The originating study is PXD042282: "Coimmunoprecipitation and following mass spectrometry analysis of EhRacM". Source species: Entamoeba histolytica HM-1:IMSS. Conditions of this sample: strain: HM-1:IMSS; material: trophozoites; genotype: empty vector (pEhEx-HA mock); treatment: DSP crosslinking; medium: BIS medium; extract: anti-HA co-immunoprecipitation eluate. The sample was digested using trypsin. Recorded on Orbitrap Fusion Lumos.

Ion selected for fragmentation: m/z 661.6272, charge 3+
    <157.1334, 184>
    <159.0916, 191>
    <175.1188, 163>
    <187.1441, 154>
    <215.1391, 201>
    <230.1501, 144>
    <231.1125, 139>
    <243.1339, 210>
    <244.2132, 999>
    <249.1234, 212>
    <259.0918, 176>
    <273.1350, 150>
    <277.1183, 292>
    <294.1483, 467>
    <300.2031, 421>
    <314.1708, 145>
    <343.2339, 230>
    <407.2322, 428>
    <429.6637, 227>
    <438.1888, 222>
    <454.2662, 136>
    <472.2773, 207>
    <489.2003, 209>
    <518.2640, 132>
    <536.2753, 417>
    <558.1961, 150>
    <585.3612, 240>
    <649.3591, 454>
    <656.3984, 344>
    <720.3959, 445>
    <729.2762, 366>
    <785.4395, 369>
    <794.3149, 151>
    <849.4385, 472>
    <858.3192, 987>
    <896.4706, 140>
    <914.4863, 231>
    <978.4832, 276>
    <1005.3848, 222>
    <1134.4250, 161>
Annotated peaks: 159.0916 (immonium W), 215.1391 (internal-LE-CO), 230.1501 (y2-CH4SO), 243.1339 (internal-LE), 259.0918 (internal-EE), 273.1350 (a2), 277.1183 (y2-NH3), 294.1483 (y2), 314.1708 (internal-EAL), 343.2339 (y3-CH4SO), 407.2322 (y3), 429.6637 (b7²⁺), 438.1888 (b3), 472.2773 (y4-CH4SO), 518.2640 (y4-H2O), 536.2753 (y4), 585.3612 (y5-CH4SO), 649.3591 (y5), 656.3984 (y6-CH4SO), 720.3959 (y6), 729.2762 (b6), 785.4395 (y7-CH4SO), 849.4385 (y7), 858.3192 (b7), 914.4863 (y8-CH4SO), 978.4832 (y8), 1005.3848 (b8), 1134.4250 (b9)
Leading candidate: NWHSGM[Oxidation]EFEEALELM[Oxidation]K
Match probability: 99%
PTMs: oxidation on M6 and oxidation on M15
Formula: C86H127N21O29S2
Intensity explained: 73%
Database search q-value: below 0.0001
Organism: Entamoeba histolytica
Order not fixed by the main ion series: N1-H3, S4-M6, M15-K16